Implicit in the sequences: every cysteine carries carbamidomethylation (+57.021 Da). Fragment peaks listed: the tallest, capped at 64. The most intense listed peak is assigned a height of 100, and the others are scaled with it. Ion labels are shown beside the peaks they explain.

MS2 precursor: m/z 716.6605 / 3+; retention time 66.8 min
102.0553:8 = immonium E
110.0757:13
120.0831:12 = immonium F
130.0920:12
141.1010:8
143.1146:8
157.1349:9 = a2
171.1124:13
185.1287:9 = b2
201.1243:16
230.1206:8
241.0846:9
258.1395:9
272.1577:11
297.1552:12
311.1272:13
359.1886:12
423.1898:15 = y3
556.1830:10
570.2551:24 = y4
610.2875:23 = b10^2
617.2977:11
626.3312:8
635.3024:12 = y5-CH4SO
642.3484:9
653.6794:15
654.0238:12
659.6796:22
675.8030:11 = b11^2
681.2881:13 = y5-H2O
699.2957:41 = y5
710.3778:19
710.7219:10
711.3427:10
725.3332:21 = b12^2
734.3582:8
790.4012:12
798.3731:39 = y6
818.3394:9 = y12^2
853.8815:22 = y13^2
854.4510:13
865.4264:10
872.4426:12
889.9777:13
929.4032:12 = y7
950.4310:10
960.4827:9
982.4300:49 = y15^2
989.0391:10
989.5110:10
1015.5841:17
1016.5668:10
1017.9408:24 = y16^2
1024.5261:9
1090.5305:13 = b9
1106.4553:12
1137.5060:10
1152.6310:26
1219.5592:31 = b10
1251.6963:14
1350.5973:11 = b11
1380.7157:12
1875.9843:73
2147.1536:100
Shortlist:
#1 LAEQAERYEEMVEFM(ox)EK (secure)
Modified residues: oxidation on M15
Chemical formula: C92H142N22O33S2
Calculated mass: 2146.9551 Da
Mass error: +2.1 ppm
Explained intensity: 38%
Bond coverage: 10 of 16
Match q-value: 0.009

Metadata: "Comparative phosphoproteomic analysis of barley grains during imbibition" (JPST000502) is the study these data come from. Sample details: organism: Hordeum vulgare; strain: Golden Promise; material: embryo; extract: phosphopeptide enrichment (HAMMOC, titania). Protease for the digest: trypsin. Spectra from TripleTOF 5600.